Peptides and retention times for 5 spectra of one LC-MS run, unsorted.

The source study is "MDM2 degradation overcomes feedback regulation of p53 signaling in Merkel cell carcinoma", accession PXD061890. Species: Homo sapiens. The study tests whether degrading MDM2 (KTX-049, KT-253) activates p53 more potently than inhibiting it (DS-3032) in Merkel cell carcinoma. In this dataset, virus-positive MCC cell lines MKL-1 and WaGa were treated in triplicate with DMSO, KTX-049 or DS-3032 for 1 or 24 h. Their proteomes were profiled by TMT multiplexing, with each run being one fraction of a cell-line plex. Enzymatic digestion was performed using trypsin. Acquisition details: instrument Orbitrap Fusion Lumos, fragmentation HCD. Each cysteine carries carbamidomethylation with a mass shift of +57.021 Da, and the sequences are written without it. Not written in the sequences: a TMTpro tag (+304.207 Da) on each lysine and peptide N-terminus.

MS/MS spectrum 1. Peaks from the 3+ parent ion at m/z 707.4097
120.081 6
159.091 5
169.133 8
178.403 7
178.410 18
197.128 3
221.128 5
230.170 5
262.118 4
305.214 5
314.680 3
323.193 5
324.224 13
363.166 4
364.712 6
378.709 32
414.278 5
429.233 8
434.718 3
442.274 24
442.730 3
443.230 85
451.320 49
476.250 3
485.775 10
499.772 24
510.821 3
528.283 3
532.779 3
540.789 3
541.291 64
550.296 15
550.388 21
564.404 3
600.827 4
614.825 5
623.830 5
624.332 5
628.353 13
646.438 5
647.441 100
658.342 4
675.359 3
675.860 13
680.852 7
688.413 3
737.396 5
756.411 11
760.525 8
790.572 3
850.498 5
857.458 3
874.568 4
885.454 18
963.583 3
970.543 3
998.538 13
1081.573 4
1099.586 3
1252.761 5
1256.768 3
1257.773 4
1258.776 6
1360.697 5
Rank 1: HWQEITFNLPVK [0.99]
Labelled peaks:
  120.081 imm F
  159.091 imm W
  169.133 internal PV-CO
  197.128 internal PV
  262.118 internal FN
  305.214 cleaved tag
  314.680 b2^2
  324.224 y3^2
  363.166 internal TFN
  378.709 b3^2
  414.278 a1
  434.718 b4-NH3^2
  442.274 b1
  443.230 b4^2
  451.320 y1
  476.250 internal ITFN
  499.772 b5^2
  541.291 b6-H2O^2
  550.296 b6^2
  550.388 y2
  614.825 b7-H2O^2
  623.830 b7^2
  624.332 b7^2 M+1
  628.353 b2
  647.441 y3
  680.852 b8^2
  737.396 b9^2
  756.411 b3
  760.525 y4
  857.458 a4
  874.568 y5
  885.454 b4
  970.543 a5
  998.538 b5
  1081.573 b6-H2O
  1099.586 b6
  1360.697 b8
RT: 64.4 min

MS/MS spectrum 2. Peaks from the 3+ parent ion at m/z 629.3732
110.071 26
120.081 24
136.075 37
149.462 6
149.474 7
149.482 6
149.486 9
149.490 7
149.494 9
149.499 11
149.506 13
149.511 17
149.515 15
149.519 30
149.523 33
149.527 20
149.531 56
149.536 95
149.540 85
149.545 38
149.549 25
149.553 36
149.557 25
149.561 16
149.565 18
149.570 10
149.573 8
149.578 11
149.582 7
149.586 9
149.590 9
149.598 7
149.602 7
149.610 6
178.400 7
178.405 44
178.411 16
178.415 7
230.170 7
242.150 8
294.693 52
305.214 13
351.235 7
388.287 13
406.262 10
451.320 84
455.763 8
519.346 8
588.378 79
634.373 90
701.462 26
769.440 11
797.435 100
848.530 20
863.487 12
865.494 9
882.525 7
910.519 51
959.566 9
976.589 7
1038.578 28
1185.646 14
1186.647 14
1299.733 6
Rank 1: TIDYIQFLHK [0.99]
Labelled peaks:
  110.071 imm H
  120.081 imm F
  136.075 imm Y
  242.150 internal IQ
  294.693 y2^2
  305.214 cleaved tag
  351.235 y3^2
  406.262 b1
  451.320 y1
  519.346 b2
  588.378 y2
  634.373 b3
  701.462 y3
  769.440 a4
  797.435 b4
  848.530 y4
  882.525 a5
  910.519 b5
  959.566 y5-NH3
  976.589 y5
  1038.578 b6
  1185.646 b7
  1186.647 b7 M+1
RT: 58.6 min

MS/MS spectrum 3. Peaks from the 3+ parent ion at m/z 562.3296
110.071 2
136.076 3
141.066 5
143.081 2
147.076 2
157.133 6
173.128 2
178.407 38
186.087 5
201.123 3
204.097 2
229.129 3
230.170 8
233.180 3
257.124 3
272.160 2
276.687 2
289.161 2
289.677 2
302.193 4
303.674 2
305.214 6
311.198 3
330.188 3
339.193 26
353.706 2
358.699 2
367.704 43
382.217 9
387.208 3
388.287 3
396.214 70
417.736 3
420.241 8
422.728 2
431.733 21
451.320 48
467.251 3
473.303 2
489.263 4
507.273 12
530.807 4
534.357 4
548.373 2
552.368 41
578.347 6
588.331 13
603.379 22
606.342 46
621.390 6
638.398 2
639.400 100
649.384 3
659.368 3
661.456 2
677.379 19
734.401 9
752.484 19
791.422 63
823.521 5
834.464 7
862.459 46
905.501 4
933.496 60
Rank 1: DSVAGGAAISTK [0.99]
Labelled peaks:
  143.081 internal AA
  173.128 internal IS-CO
  186.087 internal AGG
  201.123 internal IS
  257.124 internal AGGA
  272.160 internal AIS
  276.687 y2^2
  305.214 cleaved tag
  311.198 y3-H2O^2
  420.241 b1
  451.320 y1
  489.263 b2-H2O
  507.273 b2
  534.357 y2-H2O
  552.368 y2
  578.347 a3
  588.331 b3-H2O
  606.342 b3
  621.390 y3-H2O
  639.400 y3
  649.384 a4
  659.368 b4-H2O
  677.379 b4
  734.401 b5
  752.484 y4
  791.422 b6
  823.521 y5
  834.464 a7
  862.459 b7
  905.501 a8
  933.496 b8
RT: 14.4 min

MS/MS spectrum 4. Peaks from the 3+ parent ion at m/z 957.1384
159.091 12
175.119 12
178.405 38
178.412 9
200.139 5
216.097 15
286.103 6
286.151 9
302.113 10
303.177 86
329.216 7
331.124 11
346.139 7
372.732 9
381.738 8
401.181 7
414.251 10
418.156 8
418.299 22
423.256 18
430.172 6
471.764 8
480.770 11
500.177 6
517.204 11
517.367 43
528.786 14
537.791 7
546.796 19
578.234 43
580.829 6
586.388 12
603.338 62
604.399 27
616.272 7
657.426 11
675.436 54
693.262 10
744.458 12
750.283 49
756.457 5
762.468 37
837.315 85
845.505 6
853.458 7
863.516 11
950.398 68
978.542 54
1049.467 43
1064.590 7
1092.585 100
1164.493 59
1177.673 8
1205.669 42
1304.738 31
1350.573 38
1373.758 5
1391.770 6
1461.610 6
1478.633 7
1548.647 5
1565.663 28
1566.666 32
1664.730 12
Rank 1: LVSASTDNIVSQWDVLSGDCDQR [0.99]
Labelled peaks:
  159.091 imm W
  175.119 y1
  216.097 internal SQ
  286.151 y2-NH3
  302.113 internal WD
  303.177 y2
  331.124 internal TDN
  401.181 y3-NH3
  418.156 internal STDN
  418.299 b1
  430.172 internal QWD
  517.204 internal SQWD
  517.367 b2
  578.234 y4
  586.388 b3-H2O
  604.399 b3
  657.426 b4-H2O
  675.436 b4
  693.262 y5
  744.458 b5-H2O
  750.283 y6
  762.468 b5
  837.315 y7
  845.505 b6-H2O
  863.516 b6
  950.398 y8
  978.542 b7
  1049.467 y9
  1064.590 a8
  1092.585 b8
  1164.493 y10
  1177.673 a9
  1205.669 b9
  1304.738 b10
  1350.573 y11
  1373.758 b11-H2O
  1391.770 b11
  1461.610 y12-NH3
  1478.633 y12
  1548.647 y13-NH3
  1565.663 y13
  1566.666 y13 M+1
  1664.730 y14
RT: 76.4 min

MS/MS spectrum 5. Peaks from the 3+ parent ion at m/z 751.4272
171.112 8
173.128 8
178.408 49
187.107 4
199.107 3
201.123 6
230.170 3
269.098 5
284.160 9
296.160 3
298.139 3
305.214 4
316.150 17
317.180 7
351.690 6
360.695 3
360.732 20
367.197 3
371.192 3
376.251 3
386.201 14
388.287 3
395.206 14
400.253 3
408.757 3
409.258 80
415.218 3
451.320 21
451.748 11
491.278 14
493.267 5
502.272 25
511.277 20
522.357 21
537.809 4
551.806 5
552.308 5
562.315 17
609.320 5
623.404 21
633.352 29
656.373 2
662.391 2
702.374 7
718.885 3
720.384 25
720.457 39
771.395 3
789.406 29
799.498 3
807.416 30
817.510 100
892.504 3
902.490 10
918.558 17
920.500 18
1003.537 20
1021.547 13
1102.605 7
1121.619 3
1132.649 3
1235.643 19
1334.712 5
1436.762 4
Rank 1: ADAASSLTVDVTPPTAK [0.99]
Labelled peaks:
  171.112 internal TP-CO
  173.128 internal SL-CO
  199.107 internal TP
  201.123 internal SL
  296.160 internal TPP
  298.139 internal TVD-H2O
  305.214 cleaved tag
  316.150 internal TVD
  360.732 y4^2
  367.197 internal PPTA
  376.251 b1
  400.253 y5-H2O^2
  409.258 y5^2
  415.218 internal TVDV
  451.320 y1
  491.278 b2
  522.357 y2
  562.315 b3
  623.404 y3
  633.352 b4
  702.374 b5-H2O
  720.384 b5
  720.457 y4
  789.406 b6-H2O
  799.498 y5-H2O
  807.416 b6
  817.510 y5
  892.504 a7
  902.490 b7-H2O
  918.558 y6
  920.500 b7
  1003.537 b8-H2O
  1021.547 b8
  1102.605 b9-H2O
  1132.649 y8
  1235.643 b10
  1334.712 b11
RT: 42.2 min